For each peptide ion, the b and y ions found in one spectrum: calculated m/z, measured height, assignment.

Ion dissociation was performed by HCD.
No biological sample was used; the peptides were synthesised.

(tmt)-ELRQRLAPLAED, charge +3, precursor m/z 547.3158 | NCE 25
pico 134.045 intens. 259 <y1> / pico 263.087 intens. 111 <y2> /
pico 314.703 intens. 111 <b3++> / pico 334.124 intens. 74 <y3> /
pico 359.213 intens. 592 <b1> / pico 456.782 intens. 111 <b5++> /
pico 544.261 intens. 259 <y5> / pico 548.843 intens. 444 <b7++> /
pico 641.367 intens. 999 <y11++> / pico 653.911 intens. 296 <b9++> /
pico 689.430 intens. 740 <b10++> / pico 753.951 intens. 407 <b11++>

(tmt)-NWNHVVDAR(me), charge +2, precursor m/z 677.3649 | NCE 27
pico 189.135 intens. 80 <y1> / pico 260.172 intens. 999 <y2> /
pico 344.213 intens. 50 <b1> / pico 391.201 intens. 20 <b4++> /
pico 440.735 intens. 20 <b5++> / pico 490.269 intens. 10 <b6++> /
pico 530.292 intens. 30 <b2> / pico 547.783 intens. 40 <b7++> /
pico 583.301 intens. 50 <b8++> / pico 644.335 intens. 40 <b3> /
pico 710.394 intens. 30 <y6> / pico 781.394 intens. 40 <b4> /
pico 824.437 intens. 30 <y7> / pico 880.463 intens. 30 <b5> /
pico 1010.517 intens. 30 <y8> / pico 1094.558 intens. 569 <b7> /
pico 1165.595 intens. 30 <b8>

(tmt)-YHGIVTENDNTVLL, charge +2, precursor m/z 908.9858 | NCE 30
pico 245.186 intens. 189 <y2> / pico 393.234 intens. 135 <b1> /
pico 515.282 intens. 216 <b7++> / pico 530.292 intens. 324 <b2> /
pico 572.303 intens. 270 <b8++> / pico 587.314 intens. 189 <b3> /
pico 629.817 intens. 972 <b9++> / pico 686.838 intens. 783 <b10++> /
pico 700.398 intens. 702 <b4> / pico 737.362 intens. 999 <b11++> /
pico 786.896 intens. 108 <b12++> / pico 799.466 intens. 864 <b5> /
pico 843.438 intens. 54 <b13++> / pico 900.514 intens. 216 <b6> /
pico 1029.557 intens. 270 <b7> / pico 1143.600 intens. 135 <b8> /
pico 1258.627 intens. 162 <b9> / pico 1372.669 intens. 81 <b10> /
pico 1572.786 intens. 27 <b12>

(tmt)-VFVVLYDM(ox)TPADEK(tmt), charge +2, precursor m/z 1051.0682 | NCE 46
pico 329.239 intens. 959 <b1> / pico 376.276 intens. 250 <y1> /
pico 476.307 intens. 999 <b2> / pico 505.318 intens. 350 <y2> /
pico 575.375 intens. 619 <b3> / pico 620.345 intens. 80 <y3> /
pico 674.444 intens. 290 <b4> / pico 691.382 intens. 20 <y4> /
pico 787.528 intens. 60 <b5> / pico 788.435 intens. 240 <y5> /
pico 889.483 intens. 20 <y6> / pico 1065.618 intens. 20 <b7>

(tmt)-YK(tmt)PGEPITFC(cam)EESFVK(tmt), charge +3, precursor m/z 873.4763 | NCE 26
pico 375.749 intens. 250 <b2++> / pico 376.276 intens. 929 <y1> /
pico 393.234 intens. 100 <b1> / pico 475.344 intens. 759 <y2> /
pico 517.308 intens. 879 <b5++> / pico 564.284 intens. 80 <y7++> /
pico 565.834 intens. 200 <b6++> / pico 622.376 intens. 999 <b7++> /
pico 637.818 intens. 80 <y8++> / pico 672.900 intens. 679 <b8++> /
pico 688.342 intens. 50 <y9++> / pico 709.445 intens. 719 <y4> /
pico 746.434 intens. 589 <b9++> / pico 750.491 intens. 200 <b2> /
pico 793.410 intens. 190 <y11++> / pico 826.450 intens. 410 <b10++> /
pico 838.487 intens. 599 <y5> / pico 890.971 intens. 559 <b11++> /
pico 934.969 intens. 90 <y14++> / pico 955.492 intens. 599 <b12++> /
pico 967.530 intens. 440 <y6> / pico 999.008 intens. 470 <b13++> /
pico 1033.608 intens. 310 <b5> / pico 1072.542 intens. 220 <b14++> /
pico 1113.598 intens. 90 <y15++> / pico 1122.077 intens. 220 <b15++> /
pico 1127.560 intens. 390 <y7> / pico 1243.745 intens. 150 <b7> /
pico 1274.629 intens. 270 <y8> / pico 1344.793 intens. 80 <b8> /
pico 1375.677 intens. 250 <y9> / pico 1491.861 intens. 40 <b9> /
pico 1585.813 intens. 130 <y11>

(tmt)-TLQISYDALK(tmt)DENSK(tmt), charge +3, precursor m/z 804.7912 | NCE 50
pico 331.218 intens. 999 <b1> / pico 376.276 intens. 150 <y1> /
pico 444.302 intens. 569 <b2> / pico 463.308 intens. 120 <y2> /
pico 572.361 intens. 619 <b3> / pico 577.351 intens. 60 <y3> /
pico 685.445 intens. 100 <b4> / pico 706.393 intens. 60 <y4> /
pico 772.477 intens. 60 <b5> / pico 821.420 intens. 40 <y5> /
pico 1050.567 intens. 70 <b7> / pico 1121.604 intens. 10 <b8>

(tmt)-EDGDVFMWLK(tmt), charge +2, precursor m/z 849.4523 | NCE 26
pico 359.213 intens. 280 <b1> / pico 376.276 intens. 749 <y1> /
pico 474.240 intens. 999 <b2> / pico 489.360 intens. 420 <y2> /
pico 531.261 intens. 60 <b3> / pico 646.288 intens. 999 <b4> /
pico 675.439 intens. 440 <y3> / pico 745.357 intens. 340 <b5> /
pico 806.480 intens. 290 <y4> / pico 892.425 intens. 330 <b6> /
pico 953.548 intens. 350 <y5> / pico 1023.465 intens. 440 <b7> /
pico 1052.616 intens. 659 <y6> / pico 1167.643 intens. 40 <y7> /
pico 1209.545 intens. 310 <b8> / pico 1224.665 intens. 669 <y8> /
pico 1322.629 intens. 380 <b9> / pico 1339.692 intens. 200 <y9>

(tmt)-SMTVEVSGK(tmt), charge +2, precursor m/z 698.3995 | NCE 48
pico 317.202 intens. 999 <b1> / pico 376.276 intens. 190 <y1> /
pico 433.297 intens. 260 <y2> / pico 448.243 intens. 709 <b2> /
pico 520.329 intens. 370 <y3> / pico 549.290 intens. 879 <b3> /
pico 619.398 intens. 140 <y4> / pico 648.359 intens. 350 <b4> /
pico 748.440 intens. 90 <y5> / pico 777.401 intens. 450 <b5> /
pico 847.509 intens. 30 <y6> / pico 876.470 intens. 60 <b6>

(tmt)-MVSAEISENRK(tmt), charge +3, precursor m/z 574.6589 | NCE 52
pico 266.692 intens. 20 <y2++> / pico 323.714 intens. 120 <y3++> /
pico 361.211 intens. 999 <b1> / pico 376.276 intens. 609 <y1> /
pico 431.751 intens. 30 <y5++> / pico 460.279 intens. 500 <b2> /
pico 488.293 intens. 70 <y6++> / pico 532.377 intens. 20 <y2> /
pico 547.311 intens. 739 <b3> / pico 588.333 intens. 20 <y8++> /
pico 618.348 intens. 529 <b4> / pico 646.420 intens. 60 <y3> /
pico 747.391 intens. 440 <b5> / pico 775.462 intens. 20 <y4> /
pico 862.494 intens. 40 <y5> / pico 947.507 intens. 20 <b7> /
pico 975.578 intens. 20 <y6> / pico 1104.621 intens. 20 <y7> /
pico 1262.690 intens. 40 <y9>

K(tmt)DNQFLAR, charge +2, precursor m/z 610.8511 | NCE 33
pico 175.119 intens. 643 <y1> / pico 246.156 intens. 51 <y2> /
pico 358.200 intens. 220 <b4++> / pico 359.240 intens. 34 <y3> /
pico 431.735 intens. 220 <b5++> / pico 473.292 intens. 999 <b2> /
pico 488.277 intens. 68 <b6++> / pico 506.309 intens. 34 <y4> /
pico 523.795 intens. 34 <b7++> / pico 587.335 intens. 85 <b3> /
pico 715.394 intens. 288 <b4> / pico 748.410 intens. 965 <y6> /
pico 862.462 intens. 254 <b5> / pico 975.546 intens. 135 <b6> /
pico 1046.583 intens. 237 <b7>

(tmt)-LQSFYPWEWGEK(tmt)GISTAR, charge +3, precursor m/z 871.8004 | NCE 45
pico 175.119 intens. 470 <y1> / pico 246.156 intens. 90 <y2> /
pico 343.254 intens. 909 <b1> / pico 347.204 intens. 60 <y3> /
pico 434.236 intens. 110 <y4> / pico 471.313 intens. 619 <b2> /
pico 481.303 intens. 60 <y7++> / pico 547.320 intens. 40 <y5> /
pico 558.345 intens. 999 <b3> / pico 574.335 intens. 70 <y9++> /
pico 604.341 intens. 160 <y6> / pico 667.375 intens. 50 <y10++> /
pico 705.413 intens. 889 <b4> / pico 824.936 intens. 20 <y12++> /
pico 868.477 intens. 559 <b5> / pico 873.462 intens. 60 <y13++> /
pico 961.599 intens. 110 <y7> / pico 965.529 intens. 20 <b6> /
pico 1090.642 intens. 30 <y8> / pico 1147.663 intens. 150 <y9> /
pico 1151.609 intens. 30 <b7> / pico 1280.651 intens. 50 <b8> /
pico 1333.743 intens. 140 <y10> / pico 1462.785 intens. 70 <y11> /
pico 1648.865 intens. 20 <y12> / pico 1745.917 intens. 70 <y13>